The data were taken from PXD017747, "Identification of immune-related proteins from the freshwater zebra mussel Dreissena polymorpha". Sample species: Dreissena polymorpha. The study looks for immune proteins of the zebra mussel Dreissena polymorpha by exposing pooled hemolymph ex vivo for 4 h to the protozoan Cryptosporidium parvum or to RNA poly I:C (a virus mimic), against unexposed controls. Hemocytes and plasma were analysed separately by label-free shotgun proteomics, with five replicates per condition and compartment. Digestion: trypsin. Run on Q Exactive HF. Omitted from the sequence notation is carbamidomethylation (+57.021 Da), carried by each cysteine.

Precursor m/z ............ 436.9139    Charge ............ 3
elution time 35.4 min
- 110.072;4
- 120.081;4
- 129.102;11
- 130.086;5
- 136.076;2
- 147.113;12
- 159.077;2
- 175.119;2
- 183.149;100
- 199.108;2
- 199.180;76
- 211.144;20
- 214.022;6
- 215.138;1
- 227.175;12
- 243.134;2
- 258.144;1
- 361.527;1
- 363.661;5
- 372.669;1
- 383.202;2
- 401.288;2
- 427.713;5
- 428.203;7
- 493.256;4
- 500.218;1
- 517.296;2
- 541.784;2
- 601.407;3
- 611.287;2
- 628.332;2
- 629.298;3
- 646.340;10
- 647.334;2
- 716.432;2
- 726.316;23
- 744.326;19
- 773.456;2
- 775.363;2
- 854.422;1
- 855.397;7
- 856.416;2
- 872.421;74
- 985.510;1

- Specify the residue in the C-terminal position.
  K, that is, lysine.

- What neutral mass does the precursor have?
  With 1.00728 as the proton mass, (m/z − 1.00728) × 3 = 1307.720 Da.

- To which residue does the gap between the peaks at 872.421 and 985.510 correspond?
  With a residue mass of 113.084, leucine or isoleucine (L/I) matches the gap of 113.089.

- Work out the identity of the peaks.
  y1 +K = 147.113, y6 = 775.363, y7 +P = 872.421, y8 +I = 985.510, y8^2+ = 493.256, y9^2+ +P = 541.784, b2 +LL = 227.175, y1-H2O = 129.102, y1-NH3 = 130.086, y5-NH3 = 629.298, y7-H2O = 854.422, y7-NH3 = 855.397, y7-H2O^2+ = 427.713, y7-NH3^2+ = 428.203, a2 = 199.180, internal LP-CO = 183.149, internal LP = 211.144, internal PER = 383.202, internal RNND = 500.218, internal PERNN = 611.287, internal PERNND = 726.316

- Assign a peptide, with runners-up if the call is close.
  LLPIPERNNDK
Confidence: 0.99

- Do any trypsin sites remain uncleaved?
  Count: 1. Location: after R7.

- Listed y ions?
  y1, y6, y7, y8 and y9.

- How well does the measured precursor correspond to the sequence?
  The calculated m/z comes out at 436.9139, for an error of +0.1 ppm.

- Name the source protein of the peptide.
  Salivary lipocalin (DPMN_165829, A0A9D4IX11), residues 99 to 109.